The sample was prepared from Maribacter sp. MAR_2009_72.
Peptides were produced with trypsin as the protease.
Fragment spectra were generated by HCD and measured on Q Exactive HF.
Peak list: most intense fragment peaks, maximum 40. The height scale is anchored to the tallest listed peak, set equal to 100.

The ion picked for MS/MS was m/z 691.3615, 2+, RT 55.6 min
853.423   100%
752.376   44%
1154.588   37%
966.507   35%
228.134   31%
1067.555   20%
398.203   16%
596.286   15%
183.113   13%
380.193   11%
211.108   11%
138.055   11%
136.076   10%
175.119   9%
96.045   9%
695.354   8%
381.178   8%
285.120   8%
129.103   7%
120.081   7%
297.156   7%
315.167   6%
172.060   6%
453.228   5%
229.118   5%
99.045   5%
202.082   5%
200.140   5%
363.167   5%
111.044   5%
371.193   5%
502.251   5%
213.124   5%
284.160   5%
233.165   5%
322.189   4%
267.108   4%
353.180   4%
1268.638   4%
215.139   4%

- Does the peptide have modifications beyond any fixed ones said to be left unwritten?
  Yes, the peptide carries methylation on E9.

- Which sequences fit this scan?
  - LNSTITGVE[Methyl]MFR | 0.90

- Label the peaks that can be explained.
  120.081 -> Imm-F; 175.119 -> y1; 200.140 -> a2; 202.082 -> internal-NS; 211.108 -> b2-NH3; 215.139 -> internal-TI; 228.134 -> b2; 297.156 -> b3-H2O; 315.167 -> b3; 322.189 -> y2; 398.203 -> b4-H2O; 453.228 -> y3; 596.286 -> y4; 695.354 -> y5; 752.376 -> y6; 853.423 -> y7; 966.507 -> y8; 1067.555 -> y9; 1154.588 -> y10; 1268.638 -> y11

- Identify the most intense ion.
  The ion y7 accounts for m/z 853.423: the last 7 residues (TGVEMFR), charge 1+.

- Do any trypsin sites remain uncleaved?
  None were missed.

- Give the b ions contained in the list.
  b2 and b3.